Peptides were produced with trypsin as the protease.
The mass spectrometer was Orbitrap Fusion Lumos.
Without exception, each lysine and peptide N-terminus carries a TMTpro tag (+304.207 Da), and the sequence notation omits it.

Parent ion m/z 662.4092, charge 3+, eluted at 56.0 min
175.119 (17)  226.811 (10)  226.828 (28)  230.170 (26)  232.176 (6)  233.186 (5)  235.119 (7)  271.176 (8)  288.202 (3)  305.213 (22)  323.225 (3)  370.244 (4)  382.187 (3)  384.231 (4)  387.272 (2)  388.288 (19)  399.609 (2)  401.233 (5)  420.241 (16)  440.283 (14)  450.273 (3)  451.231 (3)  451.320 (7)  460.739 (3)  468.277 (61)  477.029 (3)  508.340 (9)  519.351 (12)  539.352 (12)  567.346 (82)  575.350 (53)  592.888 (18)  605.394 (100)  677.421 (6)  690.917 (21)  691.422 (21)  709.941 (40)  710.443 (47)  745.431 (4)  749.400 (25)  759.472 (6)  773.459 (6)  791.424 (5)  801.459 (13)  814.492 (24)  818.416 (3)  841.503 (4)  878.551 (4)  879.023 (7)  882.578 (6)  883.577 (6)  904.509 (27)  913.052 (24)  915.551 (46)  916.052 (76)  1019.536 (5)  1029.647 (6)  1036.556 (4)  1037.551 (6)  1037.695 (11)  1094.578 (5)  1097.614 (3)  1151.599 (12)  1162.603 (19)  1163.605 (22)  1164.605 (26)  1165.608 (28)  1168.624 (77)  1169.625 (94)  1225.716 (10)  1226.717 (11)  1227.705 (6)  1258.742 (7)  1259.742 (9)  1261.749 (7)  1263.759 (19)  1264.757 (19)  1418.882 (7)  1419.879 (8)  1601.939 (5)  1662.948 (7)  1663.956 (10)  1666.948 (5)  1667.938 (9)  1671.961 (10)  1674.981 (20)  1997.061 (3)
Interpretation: YVPHFKPGK
Assignment confidence: almost certain
Close rivals: none in contention
Mods: only the fixed ones | Precursor mass error: -1.1 ppm | Share of listed intensity explained: 37% | Bond coverage: 7 of 8 | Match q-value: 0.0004 | Residues whose order the peaks leave open: P3-H4
Annotation: 305.21 = cleaved tag, 382.19 = internal-PHF, 401.23 = b_4^2, 440.28 = a_1, 451.32 = y_1, 468.28 = b_1, 508.34 = y_2, 519.35 = y_4^2, 539.35 = a_2, 567.35 = b_2, 592.89 = y_5^2, 605.39 = y_3, 690.92 = b_6^2, 691.42 = b_6^2 isotope, 709.94 = y_7^2, 710.44 = y_7^2 isotope, 759.47 = y_8^2, 773.46 = a_4, 801.46 = b_4, 814.49 = internal-PHFK, 1037.70 = y_4, 1418.88 = y_7, 1419.88 = y_7 isotope
Apparently also in the isolation window: DLTDSTVLR/2 at m/z 662.38, with 175.12 = y_1, 288.20 = y_2, 387.27 = y_3, 575.35 = y_5, 749.40 = b_4, 791.42 = y_7, 904.51 = y_8